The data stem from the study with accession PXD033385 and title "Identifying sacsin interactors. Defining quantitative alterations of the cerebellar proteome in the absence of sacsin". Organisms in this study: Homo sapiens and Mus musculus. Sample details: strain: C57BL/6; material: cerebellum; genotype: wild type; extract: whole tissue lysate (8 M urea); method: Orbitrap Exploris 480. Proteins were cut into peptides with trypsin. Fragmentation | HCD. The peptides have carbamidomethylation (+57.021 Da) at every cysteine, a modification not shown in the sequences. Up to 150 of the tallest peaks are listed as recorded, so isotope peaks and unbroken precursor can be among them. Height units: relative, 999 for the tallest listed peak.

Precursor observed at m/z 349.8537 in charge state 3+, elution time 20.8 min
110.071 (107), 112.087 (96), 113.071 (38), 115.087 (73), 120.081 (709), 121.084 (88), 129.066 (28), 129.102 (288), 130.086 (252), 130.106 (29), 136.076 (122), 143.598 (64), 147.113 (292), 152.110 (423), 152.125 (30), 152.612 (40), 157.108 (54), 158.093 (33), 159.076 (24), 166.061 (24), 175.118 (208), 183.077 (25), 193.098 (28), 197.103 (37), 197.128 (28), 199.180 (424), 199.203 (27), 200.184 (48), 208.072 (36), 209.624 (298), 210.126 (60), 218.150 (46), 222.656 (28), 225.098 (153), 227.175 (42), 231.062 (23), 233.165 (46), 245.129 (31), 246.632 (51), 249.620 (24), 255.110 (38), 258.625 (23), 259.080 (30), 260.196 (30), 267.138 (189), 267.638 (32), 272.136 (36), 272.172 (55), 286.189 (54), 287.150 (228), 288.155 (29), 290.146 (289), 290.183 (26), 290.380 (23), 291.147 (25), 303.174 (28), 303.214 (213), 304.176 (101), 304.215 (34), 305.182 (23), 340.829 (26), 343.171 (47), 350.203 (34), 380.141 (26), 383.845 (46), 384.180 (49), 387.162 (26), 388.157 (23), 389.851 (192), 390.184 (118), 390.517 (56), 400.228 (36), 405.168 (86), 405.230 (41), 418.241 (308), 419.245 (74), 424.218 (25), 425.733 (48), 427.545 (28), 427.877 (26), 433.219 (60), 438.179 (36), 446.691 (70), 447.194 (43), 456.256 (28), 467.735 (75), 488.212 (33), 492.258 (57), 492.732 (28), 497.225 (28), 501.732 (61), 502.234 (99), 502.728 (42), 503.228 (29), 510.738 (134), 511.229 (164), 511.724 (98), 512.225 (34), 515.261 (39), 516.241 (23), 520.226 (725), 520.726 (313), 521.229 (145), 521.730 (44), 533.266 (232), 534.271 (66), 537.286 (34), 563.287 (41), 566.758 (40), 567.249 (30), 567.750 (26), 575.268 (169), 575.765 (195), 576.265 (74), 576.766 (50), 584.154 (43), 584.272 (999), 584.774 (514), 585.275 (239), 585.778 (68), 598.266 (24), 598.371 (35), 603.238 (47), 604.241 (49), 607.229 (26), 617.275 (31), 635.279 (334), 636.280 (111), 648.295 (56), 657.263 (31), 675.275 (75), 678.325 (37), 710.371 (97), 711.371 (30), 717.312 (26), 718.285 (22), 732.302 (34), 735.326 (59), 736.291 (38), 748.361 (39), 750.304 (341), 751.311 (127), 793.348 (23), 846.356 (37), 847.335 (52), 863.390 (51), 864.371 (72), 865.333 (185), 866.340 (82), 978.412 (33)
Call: LSHYTDAIK [95%]
Molecular formula: C47H74N12O15; Calculated mass: 1046.5397 Da; Matched intensity: 18%; From protein: Small glutamine-rich tetratricopeptide repeat-containing protein beta (Sgtb, Q8VD33); Species: Mus musculus; Neutral mass: 1046.539 Da; Order not shown by the fragments: Y4-D6
Assignments: 110.071 = imm H; 129.102 = y1-H2O+; 130.086 = y1-NH3+; 130.106 = y1-H2O+ isotope; 136.076 = imm Y; 147.113 = y1+; 260.196 = y2+; 424.218 = y7++; 467.735 = y8++; 584.272 = b5-H2O+; 585.275 = b5-H2O+ isotope; 710.371 = y6+; 711.371 = y6+ isotope; 717.312 = b6+